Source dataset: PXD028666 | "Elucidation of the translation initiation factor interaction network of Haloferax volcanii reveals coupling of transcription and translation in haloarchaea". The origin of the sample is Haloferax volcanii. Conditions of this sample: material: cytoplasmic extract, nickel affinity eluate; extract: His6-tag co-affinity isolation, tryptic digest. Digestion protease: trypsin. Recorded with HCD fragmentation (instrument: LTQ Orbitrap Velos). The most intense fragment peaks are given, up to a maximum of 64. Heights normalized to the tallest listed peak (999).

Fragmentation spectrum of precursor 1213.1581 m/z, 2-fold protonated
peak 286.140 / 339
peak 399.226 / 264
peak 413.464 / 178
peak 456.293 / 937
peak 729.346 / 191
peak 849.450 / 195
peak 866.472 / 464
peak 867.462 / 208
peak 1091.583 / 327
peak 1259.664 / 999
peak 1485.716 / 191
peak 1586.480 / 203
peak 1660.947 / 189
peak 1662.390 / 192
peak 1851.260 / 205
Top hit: GDILLEALNNLPAPQPPTDAPLR 90%
PTMs: none; Chemical formula: C108H177N29O34; Theoretical neutral mass: 2424.3013 Da; Bond coverage: 6 of 22; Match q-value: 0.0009
Identified fragments: b3 (286.140) | b4 (399.226) | y4 (456.293) | y8-NH3 (849.450) | y8 (866.472) | y10 (1091.583) | y12 (1259.664)